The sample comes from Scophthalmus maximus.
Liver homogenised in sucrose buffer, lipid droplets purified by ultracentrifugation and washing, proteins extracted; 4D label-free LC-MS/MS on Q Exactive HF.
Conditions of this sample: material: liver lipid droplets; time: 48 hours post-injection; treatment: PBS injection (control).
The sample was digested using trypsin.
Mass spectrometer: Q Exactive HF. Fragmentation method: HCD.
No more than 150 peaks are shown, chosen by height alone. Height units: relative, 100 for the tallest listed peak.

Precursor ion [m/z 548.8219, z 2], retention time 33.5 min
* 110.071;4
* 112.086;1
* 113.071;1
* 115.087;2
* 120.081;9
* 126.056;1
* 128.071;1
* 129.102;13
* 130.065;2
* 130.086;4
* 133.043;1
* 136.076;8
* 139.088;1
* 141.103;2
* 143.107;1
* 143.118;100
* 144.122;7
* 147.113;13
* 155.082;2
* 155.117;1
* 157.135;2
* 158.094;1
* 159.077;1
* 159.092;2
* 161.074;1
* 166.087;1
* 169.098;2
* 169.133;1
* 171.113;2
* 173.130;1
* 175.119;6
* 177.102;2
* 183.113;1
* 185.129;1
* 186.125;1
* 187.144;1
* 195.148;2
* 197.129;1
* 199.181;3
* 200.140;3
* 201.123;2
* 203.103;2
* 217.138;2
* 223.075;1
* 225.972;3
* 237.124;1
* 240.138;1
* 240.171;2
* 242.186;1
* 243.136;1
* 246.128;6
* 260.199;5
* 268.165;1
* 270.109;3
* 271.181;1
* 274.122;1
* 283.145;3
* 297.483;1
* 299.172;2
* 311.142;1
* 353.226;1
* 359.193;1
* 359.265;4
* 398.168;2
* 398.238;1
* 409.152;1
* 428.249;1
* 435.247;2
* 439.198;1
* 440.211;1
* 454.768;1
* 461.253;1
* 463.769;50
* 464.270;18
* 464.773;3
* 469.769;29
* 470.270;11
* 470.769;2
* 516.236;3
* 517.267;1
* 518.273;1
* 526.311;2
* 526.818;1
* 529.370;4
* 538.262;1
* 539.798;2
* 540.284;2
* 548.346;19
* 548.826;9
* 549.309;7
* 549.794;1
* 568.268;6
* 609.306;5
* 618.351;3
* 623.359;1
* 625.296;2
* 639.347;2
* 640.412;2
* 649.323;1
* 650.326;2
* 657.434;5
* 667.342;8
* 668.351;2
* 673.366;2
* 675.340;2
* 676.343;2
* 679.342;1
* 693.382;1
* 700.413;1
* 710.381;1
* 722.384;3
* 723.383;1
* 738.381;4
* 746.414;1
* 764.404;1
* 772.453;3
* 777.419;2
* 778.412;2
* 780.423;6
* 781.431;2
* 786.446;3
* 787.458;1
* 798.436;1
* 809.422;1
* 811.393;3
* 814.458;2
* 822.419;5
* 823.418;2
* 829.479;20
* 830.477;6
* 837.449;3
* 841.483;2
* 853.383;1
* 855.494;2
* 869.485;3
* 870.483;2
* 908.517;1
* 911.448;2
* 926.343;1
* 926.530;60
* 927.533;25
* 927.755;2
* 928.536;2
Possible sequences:
- (cam)-LPGDQGLVLK: highly likely
Monoisotopic mass: 1095.6288 Da | Explained intensity: 58% | Cleavages seen: 9 of 9 | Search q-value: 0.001 | Measured neutral mass: 1095.629 Da | Residues whose order the peaks leave open: none
Ion assignments:
mz,ion
147.11,y1
260.20,y2
359.27,y3
529.37,y5
657.43,y6
772.45,y7
829.48,y8
926.53,y9
463.77,y9²⁺
171.11,b1
268.17,b2
440.21,b4
568.27,b5
625.30,b6
738.38,b7
837.45,b8
129.10,y1-H2O
130.09,y1-NH3
242.19,y2-H2O
640.41,y6-NH3
908.52,y9-H2O
454.77,y9-H2O²⁺
143.12,a1
240.17,a2
710.38,a7
155.08,PG internal
270.11,PGD internal
299.17,QGL internal
398.17,PGDQ internal
398.24,QGLV internal
144.12,a1 M+1
464.27,y9²⁺ M+1
464.77,y9²⁺ M+2
830.48,y8 M+1
927.53,y9 M+1
928.54,y9 M+2